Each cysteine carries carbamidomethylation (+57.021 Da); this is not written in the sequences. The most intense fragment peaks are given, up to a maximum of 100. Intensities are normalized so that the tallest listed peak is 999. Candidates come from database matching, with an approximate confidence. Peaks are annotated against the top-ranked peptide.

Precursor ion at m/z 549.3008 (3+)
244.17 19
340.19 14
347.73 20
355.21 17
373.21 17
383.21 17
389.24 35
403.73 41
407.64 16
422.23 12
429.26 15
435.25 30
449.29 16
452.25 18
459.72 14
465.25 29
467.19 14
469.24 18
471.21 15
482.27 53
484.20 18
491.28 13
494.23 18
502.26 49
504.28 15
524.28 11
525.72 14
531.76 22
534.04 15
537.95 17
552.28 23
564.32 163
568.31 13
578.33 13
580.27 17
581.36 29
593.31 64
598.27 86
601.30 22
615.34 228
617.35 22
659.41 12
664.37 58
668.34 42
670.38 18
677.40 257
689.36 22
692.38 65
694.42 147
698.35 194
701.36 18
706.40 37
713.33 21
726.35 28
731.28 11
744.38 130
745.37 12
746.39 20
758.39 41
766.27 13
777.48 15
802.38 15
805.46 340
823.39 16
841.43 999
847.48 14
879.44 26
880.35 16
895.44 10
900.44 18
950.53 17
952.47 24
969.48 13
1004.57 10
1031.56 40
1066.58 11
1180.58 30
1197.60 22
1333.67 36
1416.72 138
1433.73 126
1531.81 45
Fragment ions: 244.17 is y2, 340.19 is internal-PEI, 373.21 is y3, 449.29 is b4, 494.23 is internal-HDLQ, 502.26 is y4, 564.32 is b5, 598.27 is internal-PEIEE, 615.34 is y5, 677.40 is b6, 744.38 is y6, 758.39 is y13-NH3++, 805.46 is b7, 841.43 is y7, 952.47 is y8-NH3, 969.48 is y8, 1031.56 is b9, 1180.58 is y10-NH3, 1197.60 is y10, 1416.72 is y12-NH3, 1433.73 is y12
Hits: {"IVVHDLQPEIEEPK": 0.99}
Modifications: none
Molecular formula: C74H120N18O24
Precursor mass error: +5.0 ppm
Matched intensity: 63%
Backbone bonds with an ion: 10 of 13
Precursor neutral mass: 1644.881 Da
Order taken from the database: I1-V2, V3-H4, P13-K14

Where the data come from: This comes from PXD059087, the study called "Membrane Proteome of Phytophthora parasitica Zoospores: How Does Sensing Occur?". The sample analysed here came from Phytophthora nicotianae. Recorded for this sample: material: zoospore flagella membrane fraction; time: zoospore stage; medium: V8 liquid medium, then 2% water agar for 7 days, zoospores released in water; extract: membrane-enriched (Mem-PER), SDS-PAGE gel band in-gel tryptic digest. Enzyme used for proteolysis: trypsin. Data were collected on timsTOF Pro.